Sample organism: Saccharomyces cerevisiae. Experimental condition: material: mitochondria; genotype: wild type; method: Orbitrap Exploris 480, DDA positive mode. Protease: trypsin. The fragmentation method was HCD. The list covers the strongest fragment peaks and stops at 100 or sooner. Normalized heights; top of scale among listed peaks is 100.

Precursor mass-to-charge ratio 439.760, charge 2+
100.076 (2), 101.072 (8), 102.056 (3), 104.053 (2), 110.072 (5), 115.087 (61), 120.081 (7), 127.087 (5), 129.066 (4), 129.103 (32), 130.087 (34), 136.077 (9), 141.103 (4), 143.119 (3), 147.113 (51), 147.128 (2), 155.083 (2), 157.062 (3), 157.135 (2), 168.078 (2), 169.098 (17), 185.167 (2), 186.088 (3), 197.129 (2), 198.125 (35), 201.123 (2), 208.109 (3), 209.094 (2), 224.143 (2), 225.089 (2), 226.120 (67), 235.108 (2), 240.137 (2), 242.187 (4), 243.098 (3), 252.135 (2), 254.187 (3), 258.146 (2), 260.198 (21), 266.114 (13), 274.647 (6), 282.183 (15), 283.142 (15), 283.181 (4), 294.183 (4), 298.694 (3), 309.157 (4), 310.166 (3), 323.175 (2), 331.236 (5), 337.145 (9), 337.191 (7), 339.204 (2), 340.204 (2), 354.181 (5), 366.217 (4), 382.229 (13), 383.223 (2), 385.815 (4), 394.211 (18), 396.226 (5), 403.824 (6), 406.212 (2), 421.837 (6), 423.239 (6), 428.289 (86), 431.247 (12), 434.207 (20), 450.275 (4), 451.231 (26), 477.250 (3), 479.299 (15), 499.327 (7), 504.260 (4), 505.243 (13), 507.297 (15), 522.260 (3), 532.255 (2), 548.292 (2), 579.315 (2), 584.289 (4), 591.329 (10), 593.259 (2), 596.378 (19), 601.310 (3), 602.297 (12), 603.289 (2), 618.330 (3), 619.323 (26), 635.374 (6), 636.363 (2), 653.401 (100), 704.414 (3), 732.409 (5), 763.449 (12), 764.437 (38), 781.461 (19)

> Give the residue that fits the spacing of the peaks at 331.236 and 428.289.
Delta = 97.053; match: proline (P) (residue mass 97.053).

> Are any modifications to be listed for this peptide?
No, none.

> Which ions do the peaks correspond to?
653.401 y7; 428.289 y4; 226.120 b2; 147.113 y1; 764.437 y8-NH3; 198.125 a2; 130.087 y1-NH3; 129.103 y1-H2O; 451.231 b5; 619.323 b7; 260.198 y2; 434.207 b5-NH3; 596.378 y6; 781.461 y8; 169.098 int PA; 282.183 int PAI; 283.142 b3; 266.114 b3-NH3; 602.297 b7-NH3; 431.247 p-NH3++; 591.329 a7; 101.072 immonium Q; 337.191 int PAPA; 499.327 y5; 423.239 a5; 331.236 y3; 127.087 int GP-CO; 354.181 int QGPA; 732.409 b8; 141.103 int PA-CO; 242.187 y2-H2O; 450.275 int PAPAI; 298.694 y6++; 704.414 a8; 601.310 b7-H2O; 186.088 int QG; 208.109 b2-H2O; 209.094 b2-NH3; 323.175 int GPAP; 155.083 int GP; 240.137 int APA; 548.292 b6

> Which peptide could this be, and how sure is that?
PQGPAPAIK (high)

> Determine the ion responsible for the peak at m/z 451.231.
m/z 451.231 corresponds to b5, i.e. the first 5 residues (PQGPA), charge 1+.

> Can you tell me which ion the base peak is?
m/z 653.401: y7, the last 7 residues (GPAPAIK), charge 1+.

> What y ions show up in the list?
y1, y2, y3, y4, y5, y6, y7 and y8.

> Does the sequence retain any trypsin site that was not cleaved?
Missed cleavages: none.